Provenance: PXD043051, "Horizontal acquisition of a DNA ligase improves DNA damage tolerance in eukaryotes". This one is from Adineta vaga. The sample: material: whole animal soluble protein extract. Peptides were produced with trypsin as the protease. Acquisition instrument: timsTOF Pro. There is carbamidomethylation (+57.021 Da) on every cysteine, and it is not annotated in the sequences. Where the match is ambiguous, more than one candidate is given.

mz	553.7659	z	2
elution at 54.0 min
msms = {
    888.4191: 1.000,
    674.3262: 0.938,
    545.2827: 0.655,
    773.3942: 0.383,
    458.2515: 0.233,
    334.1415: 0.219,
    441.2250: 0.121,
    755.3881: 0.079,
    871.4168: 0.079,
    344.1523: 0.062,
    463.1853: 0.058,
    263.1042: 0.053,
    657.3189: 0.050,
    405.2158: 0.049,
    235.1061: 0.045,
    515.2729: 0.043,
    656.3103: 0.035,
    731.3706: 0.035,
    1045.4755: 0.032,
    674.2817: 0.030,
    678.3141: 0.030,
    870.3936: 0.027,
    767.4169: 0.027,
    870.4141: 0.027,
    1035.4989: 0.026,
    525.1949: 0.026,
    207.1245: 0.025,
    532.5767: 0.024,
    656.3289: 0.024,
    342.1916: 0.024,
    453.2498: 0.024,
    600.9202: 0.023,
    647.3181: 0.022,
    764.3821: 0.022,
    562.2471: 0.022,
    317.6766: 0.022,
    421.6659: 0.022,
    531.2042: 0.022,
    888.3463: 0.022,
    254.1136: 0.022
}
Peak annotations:
mz,ion
458.2515,y3 +PWR
545.2827,y4 +S
674.3262,y5 +E
773.3942,y6 +V
888.4191,y7 +D
1035.4989,y8 +F
334.1415,b3 +AFD
562.2471,b5 +VE
441.2250,y3-NH3
656.3103,y5-H2O
755.3881,y6-H2O
870.4141,y7-H2O
235.1061,int(FD-CO)
263.1042,int(FD)
ID: AFDVESPWR
Probability: 0.99
Could also be: none found
Molecular formula: C51H71N13O15 | Monoisotopic mass: 1105.5193 Da | Precursor error: -1.8 ppm | Share of listed intensity explained: 82% | Bonds covered: 6 of 8 | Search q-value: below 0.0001 | Stretches of unproven order: P7-R9